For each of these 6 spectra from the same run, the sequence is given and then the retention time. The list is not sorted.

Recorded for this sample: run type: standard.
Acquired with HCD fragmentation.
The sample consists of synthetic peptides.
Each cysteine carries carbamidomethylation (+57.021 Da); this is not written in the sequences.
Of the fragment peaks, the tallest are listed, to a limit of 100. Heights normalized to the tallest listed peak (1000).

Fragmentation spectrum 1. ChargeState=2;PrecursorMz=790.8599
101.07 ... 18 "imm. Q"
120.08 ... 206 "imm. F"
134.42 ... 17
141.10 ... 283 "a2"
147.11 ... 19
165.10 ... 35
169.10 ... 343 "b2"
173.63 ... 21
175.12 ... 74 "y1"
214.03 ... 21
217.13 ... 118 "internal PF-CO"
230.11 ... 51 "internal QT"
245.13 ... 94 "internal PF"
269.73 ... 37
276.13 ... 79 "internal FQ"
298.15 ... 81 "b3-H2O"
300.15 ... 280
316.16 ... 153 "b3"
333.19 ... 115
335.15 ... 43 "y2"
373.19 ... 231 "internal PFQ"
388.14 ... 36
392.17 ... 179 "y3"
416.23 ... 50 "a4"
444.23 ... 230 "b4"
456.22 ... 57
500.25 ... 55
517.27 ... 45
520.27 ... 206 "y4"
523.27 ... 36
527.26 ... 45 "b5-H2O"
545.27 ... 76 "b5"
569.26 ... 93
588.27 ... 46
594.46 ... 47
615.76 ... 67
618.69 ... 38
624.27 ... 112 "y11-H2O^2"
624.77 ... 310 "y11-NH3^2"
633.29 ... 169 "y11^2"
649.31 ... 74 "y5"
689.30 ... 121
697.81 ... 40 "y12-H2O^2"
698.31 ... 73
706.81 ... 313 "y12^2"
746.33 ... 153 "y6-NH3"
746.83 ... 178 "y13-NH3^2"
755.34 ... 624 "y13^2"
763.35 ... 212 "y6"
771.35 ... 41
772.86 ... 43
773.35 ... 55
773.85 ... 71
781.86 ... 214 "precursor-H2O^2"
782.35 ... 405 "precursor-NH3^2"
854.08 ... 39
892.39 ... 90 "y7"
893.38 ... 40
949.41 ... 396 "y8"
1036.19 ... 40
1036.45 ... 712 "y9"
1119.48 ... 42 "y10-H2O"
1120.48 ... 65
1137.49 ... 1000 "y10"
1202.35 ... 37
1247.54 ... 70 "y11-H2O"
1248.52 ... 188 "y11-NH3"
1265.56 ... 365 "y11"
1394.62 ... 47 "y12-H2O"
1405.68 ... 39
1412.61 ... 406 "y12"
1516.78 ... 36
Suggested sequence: APFQTSGENEKGCR (confident, 99%)
RT (min): 15.9

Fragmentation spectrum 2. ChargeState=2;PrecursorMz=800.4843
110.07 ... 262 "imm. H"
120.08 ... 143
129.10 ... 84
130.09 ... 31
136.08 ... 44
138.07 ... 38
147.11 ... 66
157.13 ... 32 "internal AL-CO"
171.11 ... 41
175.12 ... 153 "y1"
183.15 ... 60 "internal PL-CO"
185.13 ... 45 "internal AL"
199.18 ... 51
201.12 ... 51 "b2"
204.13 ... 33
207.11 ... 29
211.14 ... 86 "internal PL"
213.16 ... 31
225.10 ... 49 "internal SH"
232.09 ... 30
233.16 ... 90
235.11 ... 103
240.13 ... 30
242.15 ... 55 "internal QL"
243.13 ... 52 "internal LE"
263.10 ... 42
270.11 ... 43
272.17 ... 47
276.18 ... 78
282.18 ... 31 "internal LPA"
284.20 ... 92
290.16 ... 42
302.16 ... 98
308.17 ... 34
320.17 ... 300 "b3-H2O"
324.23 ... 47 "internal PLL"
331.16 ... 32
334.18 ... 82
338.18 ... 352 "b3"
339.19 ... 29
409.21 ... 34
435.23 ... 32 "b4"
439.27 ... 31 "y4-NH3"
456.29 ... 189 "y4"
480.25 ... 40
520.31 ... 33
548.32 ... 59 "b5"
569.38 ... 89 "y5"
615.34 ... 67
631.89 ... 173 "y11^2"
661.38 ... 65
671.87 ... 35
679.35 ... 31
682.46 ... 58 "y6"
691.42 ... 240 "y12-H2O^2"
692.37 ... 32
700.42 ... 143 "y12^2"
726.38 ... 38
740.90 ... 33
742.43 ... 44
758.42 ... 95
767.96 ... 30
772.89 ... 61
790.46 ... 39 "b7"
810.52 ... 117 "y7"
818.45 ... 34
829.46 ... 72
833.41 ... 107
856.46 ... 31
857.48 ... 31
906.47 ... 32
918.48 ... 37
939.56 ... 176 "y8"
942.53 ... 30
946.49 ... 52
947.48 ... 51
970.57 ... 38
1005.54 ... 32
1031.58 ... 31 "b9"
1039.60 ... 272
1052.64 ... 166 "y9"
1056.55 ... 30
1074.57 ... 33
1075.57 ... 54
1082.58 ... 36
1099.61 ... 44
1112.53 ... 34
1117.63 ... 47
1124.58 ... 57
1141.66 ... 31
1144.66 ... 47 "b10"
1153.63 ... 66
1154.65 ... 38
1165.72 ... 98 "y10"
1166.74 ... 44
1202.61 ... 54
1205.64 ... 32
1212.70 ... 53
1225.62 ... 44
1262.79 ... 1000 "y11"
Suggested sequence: LSHPLLEQLLPALR (confident, 99%)
RT (min): 51.4

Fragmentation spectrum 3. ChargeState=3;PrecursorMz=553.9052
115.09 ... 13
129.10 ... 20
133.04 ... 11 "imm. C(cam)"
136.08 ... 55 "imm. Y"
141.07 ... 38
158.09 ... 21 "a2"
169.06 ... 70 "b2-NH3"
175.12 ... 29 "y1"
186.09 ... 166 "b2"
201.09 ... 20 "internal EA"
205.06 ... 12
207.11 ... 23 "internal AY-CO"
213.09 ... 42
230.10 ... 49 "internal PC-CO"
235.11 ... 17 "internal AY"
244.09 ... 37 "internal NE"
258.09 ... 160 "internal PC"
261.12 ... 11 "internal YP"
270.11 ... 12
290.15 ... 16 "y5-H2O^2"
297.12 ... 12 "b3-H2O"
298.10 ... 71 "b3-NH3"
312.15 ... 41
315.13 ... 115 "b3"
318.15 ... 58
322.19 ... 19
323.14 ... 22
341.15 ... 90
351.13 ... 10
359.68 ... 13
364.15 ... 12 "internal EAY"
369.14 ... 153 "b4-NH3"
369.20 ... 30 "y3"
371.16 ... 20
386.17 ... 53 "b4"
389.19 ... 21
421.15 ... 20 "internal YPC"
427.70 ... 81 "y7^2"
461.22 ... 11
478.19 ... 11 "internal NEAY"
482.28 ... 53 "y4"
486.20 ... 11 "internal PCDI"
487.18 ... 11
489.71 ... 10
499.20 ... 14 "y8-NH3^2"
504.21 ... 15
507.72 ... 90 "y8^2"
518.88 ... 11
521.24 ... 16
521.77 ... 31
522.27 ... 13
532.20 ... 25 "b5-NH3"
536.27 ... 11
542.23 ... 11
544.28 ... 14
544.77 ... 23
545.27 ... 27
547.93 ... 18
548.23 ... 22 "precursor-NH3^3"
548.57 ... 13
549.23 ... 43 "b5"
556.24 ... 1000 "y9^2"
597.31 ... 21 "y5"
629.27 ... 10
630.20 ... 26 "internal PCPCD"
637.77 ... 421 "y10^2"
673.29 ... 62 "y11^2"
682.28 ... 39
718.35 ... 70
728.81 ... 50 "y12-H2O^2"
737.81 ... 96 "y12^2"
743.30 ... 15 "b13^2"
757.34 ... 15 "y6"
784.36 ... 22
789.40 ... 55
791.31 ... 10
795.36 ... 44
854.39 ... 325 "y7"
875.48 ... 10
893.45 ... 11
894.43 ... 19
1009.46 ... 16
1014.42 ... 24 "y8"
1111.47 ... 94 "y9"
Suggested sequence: ANEAYPCPCDIGHR (confident, 99%)
RT (min): 24.6

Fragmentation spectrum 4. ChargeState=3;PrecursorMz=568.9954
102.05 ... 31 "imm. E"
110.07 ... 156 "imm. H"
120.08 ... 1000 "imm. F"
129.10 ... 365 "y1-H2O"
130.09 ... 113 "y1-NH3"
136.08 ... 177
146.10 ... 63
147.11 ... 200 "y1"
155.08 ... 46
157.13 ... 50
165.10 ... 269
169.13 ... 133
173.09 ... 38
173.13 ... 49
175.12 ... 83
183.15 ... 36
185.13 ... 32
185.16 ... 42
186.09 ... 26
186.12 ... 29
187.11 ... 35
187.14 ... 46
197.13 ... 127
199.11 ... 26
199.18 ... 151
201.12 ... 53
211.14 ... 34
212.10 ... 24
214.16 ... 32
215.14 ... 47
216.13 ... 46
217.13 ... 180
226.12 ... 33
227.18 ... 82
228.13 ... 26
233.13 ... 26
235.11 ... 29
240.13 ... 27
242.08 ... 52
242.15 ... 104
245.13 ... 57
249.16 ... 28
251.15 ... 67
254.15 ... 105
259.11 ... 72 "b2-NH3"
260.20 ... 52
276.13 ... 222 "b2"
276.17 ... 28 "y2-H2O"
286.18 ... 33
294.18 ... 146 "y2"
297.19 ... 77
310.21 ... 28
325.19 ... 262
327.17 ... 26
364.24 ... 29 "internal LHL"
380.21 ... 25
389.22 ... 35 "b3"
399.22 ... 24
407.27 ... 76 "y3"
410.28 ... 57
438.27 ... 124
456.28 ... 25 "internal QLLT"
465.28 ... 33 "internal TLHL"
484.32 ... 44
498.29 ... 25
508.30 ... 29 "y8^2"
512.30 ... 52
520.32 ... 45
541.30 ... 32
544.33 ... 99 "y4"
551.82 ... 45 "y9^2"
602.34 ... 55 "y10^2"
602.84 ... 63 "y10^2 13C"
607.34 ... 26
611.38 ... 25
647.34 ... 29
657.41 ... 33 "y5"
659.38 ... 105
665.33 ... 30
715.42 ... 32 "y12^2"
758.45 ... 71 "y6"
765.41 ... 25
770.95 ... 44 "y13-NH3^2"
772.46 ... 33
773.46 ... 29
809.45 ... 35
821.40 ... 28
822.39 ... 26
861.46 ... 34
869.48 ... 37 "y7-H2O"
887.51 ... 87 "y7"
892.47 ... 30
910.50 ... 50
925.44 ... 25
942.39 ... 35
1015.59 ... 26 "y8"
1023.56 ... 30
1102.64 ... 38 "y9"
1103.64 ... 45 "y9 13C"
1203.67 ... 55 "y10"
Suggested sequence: FQLLTSKETLHLFK (confident, 99%)
RT (min): 41.8

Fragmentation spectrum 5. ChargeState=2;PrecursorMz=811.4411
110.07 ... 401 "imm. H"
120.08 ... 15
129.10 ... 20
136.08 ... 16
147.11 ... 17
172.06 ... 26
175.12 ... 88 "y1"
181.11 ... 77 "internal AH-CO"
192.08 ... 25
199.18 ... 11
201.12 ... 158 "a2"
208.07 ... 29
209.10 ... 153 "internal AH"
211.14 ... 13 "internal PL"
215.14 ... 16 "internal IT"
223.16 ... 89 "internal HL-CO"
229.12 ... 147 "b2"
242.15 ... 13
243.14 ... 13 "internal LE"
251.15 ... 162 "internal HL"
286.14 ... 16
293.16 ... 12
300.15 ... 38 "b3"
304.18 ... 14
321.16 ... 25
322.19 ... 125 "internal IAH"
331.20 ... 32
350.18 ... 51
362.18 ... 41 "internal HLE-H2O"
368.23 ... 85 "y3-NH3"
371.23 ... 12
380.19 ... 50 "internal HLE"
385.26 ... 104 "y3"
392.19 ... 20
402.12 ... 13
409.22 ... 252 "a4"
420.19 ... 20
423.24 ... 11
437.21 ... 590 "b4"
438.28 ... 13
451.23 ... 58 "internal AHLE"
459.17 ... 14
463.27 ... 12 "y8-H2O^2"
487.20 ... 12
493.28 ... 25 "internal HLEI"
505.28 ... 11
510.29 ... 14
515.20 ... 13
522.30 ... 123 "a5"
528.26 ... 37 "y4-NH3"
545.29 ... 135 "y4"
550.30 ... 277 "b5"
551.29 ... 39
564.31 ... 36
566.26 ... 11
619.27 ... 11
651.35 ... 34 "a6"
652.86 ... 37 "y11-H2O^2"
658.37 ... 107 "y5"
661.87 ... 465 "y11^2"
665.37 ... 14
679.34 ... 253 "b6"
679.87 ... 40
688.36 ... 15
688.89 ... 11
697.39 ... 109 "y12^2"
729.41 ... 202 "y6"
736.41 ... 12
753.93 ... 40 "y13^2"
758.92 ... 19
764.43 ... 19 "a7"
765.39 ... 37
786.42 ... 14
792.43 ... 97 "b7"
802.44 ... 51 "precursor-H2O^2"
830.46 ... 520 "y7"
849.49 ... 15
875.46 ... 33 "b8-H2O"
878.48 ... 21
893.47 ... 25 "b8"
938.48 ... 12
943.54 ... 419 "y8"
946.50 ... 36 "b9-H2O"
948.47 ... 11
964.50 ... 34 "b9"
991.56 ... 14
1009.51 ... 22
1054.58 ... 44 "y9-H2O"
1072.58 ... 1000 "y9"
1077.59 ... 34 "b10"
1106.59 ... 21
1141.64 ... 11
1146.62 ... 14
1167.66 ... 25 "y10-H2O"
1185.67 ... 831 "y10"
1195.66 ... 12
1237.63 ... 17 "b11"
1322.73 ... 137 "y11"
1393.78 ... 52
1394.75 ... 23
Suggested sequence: DIAHLEITALCPLR (confident, 99%)
RT (min): 48.0

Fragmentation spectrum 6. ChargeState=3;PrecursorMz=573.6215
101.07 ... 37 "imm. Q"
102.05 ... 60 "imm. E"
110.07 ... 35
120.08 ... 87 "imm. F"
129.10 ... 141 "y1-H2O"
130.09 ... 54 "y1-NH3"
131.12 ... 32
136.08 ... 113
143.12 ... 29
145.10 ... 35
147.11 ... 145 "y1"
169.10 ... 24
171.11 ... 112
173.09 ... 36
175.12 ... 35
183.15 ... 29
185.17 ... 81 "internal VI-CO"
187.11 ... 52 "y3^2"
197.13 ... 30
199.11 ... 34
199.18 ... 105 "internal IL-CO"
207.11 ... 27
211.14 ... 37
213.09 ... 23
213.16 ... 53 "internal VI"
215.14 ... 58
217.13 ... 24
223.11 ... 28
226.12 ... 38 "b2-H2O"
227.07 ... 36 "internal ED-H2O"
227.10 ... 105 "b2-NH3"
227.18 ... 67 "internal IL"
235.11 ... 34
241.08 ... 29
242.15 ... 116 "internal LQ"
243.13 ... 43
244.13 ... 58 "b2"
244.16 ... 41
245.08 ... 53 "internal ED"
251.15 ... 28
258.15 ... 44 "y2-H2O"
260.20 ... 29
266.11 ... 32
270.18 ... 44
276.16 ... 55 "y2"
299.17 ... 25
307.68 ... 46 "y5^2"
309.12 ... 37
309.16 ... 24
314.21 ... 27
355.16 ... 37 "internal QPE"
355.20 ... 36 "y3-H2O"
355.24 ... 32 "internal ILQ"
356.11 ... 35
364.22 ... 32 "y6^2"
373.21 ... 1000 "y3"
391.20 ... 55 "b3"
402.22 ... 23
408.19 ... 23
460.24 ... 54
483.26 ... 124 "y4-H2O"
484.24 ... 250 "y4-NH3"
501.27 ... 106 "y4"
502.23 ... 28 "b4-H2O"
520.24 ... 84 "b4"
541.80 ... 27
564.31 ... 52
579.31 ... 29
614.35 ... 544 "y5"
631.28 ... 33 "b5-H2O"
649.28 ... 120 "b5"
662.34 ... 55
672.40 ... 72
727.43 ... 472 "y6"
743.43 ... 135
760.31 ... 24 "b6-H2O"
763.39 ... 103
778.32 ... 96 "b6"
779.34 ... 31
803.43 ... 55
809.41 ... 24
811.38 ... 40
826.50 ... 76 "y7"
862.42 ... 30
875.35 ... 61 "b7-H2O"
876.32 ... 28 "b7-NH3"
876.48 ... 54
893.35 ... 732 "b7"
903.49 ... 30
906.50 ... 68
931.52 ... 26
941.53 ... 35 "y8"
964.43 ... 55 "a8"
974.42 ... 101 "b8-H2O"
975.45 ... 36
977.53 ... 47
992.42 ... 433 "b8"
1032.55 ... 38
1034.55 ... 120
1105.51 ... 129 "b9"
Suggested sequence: KDFEEEDVILQPEK (confident, 99%)
RT (min): 33.6